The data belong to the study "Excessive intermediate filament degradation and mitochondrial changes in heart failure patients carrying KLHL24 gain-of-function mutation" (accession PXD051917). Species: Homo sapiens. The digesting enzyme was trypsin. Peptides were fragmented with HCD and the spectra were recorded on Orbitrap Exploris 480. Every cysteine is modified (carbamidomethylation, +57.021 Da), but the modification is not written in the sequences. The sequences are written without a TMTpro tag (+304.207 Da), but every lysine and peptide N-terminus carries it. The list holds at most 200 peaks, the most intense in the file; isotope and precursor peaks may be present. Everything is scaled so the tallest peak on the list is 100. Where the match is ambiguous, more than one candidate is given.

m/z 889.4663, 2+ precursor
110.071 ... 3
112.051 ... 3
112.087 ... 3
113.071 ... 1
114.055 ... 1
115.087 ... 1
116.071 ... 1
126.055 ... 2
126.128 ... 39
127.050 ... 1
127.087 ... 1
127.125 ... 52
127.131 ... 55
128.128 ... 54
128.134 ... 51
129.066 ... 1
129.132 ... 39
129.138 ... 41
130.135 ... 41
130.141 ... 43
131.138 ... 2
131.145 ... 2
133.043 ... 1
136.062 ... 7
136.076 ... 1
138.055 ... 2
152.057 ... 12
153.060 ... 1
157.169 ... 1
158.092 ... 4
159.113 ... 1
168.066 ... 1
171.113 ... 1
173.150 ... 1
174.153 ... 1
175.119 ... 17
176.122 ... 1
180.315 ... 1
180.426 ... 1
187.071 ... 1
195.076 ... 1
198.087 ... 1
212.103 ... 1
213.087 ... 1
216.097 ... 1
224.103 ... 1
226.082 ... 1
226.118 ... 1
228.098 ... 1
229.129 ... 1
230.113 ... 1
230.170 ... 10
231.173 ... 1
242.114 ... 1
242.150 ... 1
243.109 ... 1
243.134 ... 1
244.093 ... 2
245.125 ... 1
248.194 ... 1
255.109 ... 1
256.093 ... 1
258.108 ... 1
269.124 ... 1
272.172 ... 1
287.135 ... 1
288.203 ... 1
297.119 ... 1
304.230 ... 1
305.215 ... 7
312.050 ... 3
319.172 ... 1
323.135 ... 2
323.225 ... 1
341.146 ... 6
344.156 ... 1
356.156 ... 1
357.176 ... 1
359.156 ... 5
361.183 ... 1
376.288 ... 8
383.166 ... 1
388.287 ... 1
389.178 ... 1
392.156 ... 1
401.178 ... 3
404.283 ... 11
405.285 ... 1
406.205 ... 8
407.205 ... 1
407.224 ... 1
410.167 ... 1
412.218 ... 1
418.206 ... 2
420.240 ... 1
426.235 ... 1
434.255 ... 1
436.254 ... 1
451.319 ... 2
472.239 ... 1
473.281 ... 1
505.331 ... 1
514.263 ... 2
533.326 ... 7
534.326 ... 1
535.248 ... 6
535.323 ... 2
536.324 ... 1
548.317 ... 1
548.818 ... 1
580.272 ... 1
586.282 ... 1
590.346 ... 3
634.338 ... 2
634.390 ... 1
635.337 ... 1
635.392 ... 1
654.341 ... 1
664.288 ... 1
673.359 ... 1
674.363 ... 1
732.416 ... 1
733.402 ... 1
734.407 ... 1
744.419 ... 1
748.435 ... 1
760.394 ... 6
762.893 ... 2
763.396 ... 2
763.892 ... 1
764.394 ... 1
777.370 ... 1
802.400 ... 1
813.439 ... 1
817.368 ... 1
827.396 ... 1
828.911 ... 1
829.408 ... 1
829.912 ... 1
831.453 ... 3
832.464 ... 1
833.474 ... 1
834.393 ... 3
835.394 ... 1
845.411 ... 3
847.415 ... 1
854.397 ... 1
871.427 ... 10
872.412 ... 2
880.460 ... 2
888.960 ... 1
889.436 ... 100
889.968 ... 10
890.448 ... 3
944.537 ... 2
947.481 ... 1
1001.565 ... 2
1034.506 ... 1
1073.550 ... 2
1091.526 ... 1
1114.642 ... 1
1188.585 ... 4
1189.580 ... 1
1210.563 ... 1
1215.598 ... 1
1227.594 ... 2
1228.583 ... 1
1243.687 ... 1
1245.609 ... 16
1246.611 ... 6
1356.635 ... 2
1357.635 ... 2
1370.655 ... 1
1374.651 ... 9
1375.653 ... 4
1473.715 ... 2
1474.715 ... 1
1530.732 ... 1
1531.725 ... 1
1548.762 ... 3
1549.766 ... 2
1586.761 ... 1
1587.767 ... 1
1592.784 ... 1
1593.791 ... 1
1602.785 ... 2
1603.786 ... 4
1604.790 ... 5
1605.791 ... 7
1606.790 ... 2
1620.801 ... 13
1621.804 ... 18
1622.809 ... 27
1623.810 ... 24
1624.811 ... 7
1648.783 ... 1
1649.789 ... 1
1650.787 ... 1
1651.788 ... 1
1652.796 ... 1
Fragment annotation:
175.119	y1
319.172	y3
406.205	y4
535.248	y5
664.288	y6
777.370	y7
834.393	y8
947.481	y9
1034.506	y10
1091.526	y11
1188.585	y12
1245.609	y13
1374.651	y14
404.283	b1
533.326	b2
590.346	b3
744.419	b5
831.453	b6
944.537	b7
1001.565	b8
1114.642	b9
1243.687	b10
158.092	y1-NH3
245.125	y2-NH3
389.178	y4-NH3
817.368	y8-NH3
586.282	y12-NH3²⁺
1227.594	y13-H2O
1356.635	y14-H2O
813.439	b6-H2O
376.288	a1
505.331	a2
880.460	precursor-H2O²⁺
212.103	internal GPG
224.103	internal PGS-H2O
242.114	internal PGS
341.146	internal EGPG
412.218	internal PGSLG
112.087	imm R-NH3
305.215	cleaved tag
126.128	reporter ion
127.125	reporter ion
127.131	reporter ion
128.128	reporter ion
128.134	reporter ion
129.132	reporter ion
129.138	reporter ion
130.135	reporter ion
130.141	reporter ion
131.138	reporter ion
131.145	reporter ion
176.122	y1+i
405.285	b1+i
407.205	y4+i
534.326	b2+i
832.464	b6+i
833.474	b6+2i
835.394	y8+i
1189.580	y12+i
1246.611	y13+i
1357.635	y14-H2O+i
1375.653	y14+i
Ranking: {"VEGPGSLGLEESGSR": "almost certain, 99%"}
Modified residues: only the fixed ones; Calculated mass: 1776.9178 Da; Error: +0.1 ppm; Intensity explained: 59%; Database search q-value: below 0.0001